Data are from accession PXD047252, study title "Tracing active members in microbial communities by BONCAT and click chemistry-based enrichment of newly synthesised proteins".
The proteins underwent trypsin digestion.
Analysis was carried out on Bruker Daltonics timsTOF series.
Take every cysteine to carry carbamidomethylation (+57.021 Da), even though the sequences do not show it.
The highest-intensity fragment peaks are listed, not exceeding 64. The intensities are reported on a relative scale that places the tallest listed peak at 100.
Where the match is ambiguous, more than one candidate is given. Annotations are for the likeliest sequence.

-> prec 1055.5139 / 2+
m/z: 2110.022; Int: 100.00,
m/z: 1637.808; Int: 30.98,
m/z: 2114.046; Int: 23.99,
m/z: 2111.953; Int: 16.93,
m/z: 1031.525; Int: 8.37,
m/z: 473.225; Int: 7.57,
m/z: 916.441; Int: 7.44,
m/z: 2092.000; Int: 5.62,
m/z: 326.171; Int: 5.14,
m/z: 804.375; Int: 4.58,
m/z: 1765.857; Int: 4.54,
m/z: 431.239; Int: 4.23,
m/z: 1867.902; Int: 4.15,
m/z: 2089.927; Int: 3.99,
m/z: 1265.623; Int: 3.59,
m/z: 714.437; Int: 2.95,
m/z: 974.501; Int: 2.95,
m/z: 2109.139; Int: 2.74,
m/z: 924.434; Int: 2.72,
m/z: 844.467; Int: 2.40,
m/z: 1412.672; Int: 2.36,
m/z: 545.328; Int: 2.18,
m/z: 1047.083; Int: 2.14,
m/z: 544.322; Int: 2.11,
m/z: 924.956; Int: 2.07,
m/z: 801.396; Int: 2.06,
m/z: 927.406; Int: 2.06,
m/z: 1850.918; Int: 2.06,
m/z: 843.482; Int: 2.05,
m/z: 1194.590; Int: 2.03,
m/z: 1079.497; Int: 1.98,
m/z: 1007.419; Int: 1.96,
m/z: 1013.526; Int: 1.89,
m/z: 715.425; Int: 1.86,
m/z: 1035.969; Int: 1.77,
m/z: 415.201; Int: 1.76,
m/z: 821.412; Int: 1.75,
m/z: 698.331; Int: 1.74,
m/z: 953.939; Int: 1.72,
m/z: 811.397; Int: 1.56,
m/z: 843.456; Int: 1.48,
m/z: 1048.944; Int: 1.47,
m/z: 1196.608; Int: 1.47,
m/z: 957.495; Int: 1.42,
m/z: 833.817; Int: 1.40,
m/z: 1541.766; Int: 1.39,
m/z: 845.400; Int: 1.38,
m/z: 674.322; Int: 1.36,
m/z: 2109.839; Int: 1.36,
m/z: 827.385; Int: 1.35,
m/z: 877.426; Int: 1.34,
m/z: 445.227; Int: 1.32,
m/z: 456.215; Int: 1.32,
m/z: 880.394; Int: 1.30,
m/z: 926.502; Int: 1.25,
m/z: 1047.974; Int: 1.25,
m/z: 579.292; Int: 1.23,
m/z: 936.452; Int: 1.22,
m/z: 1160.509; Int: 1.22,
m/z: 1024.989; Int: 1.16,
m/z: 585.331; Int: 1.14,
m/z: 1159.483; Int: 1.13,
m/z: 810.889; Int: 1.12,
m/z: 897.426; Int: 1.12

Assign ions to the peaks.
b3-H2O at 326.171; y3 at 431.239; a4 at 445.227; b4 at 473.225; y4 at 544.322; b6 at 698.331; y6 at 714.437; y14-NH3++ at 810.889; y14-NH3++ isotope at 811.397; b7-H2O at 827.385; y7 at 843.456; b7 at 845.400; b8 at 916.441; y8-NH3 at 957.495; y8 at 974.501; y9-H2O at 1013.526; y9 at 1031.525; b9 at 1079.497; y10 at 1194.590; y11 at 1265.623; y12 at 1412.672; y14 at 1637.808; y16 at 1867.902; prec at 2110.022

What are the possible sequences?
EITEPQFAYGMEGLLQQR, very strong

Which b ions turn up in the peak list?
b4, b6, b7, b8 and b9.